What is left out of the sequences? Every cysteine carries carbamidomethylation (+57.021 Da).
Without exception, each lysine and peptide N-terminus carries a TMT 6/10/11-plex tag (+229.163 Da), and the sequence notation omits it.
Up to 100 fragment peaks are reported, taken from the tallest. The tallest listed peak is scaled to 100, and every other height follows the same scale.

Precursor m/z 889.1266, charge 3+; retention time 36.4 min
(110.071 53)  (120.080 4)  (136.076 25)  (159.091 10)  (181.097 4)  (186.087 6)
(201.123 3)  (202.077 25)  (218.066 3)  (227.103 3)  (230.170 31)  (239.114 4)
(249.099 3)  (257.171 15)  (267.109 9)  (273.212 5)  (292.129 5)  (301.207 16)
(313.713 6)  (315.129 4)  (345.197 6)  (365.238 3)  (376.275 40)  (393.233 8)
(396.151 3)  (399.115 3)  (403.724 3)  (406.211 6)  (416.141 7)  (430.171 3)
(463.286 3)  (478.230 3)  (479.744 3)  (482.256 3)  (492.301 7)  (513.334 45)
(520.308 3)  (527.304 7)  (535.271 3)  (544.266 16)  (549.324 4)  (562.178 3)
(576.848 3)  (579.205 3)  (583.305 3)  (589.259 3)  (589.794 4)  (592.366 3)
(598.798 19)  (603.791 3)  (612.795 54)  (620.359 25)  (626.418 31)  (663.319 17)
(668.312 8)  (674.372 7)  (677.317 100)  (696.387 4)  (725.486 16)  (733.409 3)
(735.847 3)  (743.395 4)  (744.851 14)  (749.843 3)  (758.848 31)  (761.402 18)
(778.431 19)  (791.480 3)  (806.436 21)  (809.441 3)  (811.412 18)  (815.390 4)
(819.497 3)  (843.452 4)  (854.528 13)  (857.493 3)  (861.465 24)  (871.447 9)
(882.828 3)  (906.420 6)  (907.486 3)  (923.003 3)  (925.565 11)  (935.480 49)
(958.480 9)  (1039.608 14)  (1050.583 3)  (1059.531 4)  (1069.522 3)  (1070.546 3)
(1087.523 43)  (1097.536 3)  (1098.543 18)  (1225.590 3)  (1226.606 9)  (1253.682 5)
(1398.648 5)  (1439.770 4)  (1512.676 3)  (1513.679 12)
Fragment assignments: 110.071 [imm(H)], 136.076 [imm(Y)], 159.091 [imm(W)], 186.087 [QG internal], 230.170 [whole tag], 257.171 [y2++], 292.129 [YQ internal], 313.713 [y3++], 315.129 [NAE internal], 365.238 [a1+], 376.275 [y1+], 393.233 [b1+], 416.141 [QGDD internal], 463.286 [y6++], 492.301 [b2+], 513.334 [y2+], 520.308 [y7++], 549.324 [b3+], 576.848 [y8++], 592.366 [a4+], 620.359 [b4+], 626.418 [y3+], 725.486 [y4+], 806.436 [b5+], 854.528 [y5+], 907.486 [a6+], 925.565 [y6+], 935.480 [b6+], 1039.608 [y7+], 1070.546 [a7+], 1098.543 [b7+], 1226.606 [b8+], 1398.648 [b10+], 1439.770 [y11+], 1513.679 [b11+]
Proposed sequence: YVGAWEYQGDDINAEVLHK (secure, 99%)
Elemental formula: C116[13C]8H183N27[15N]2O36 | Precursor error: -0.4 ppm | Explained intensity: 45% | Bonds covered: 17 of 18 | From protein: succinate dehydrogenase (EU348_02085, A0A411DI48) | Position in protein: 636-654 | Order not fixed by the main ion series: G9-D10

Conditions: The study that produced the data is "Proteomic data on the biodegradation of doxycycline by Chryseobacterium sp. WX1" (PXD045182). Organism of origin: Chryseobacterium sp. P567. Digestion of the proteins employed trypsin. For these measurements the instrument was Orbitrap Exploris 480 and fragmentation was done by HCD.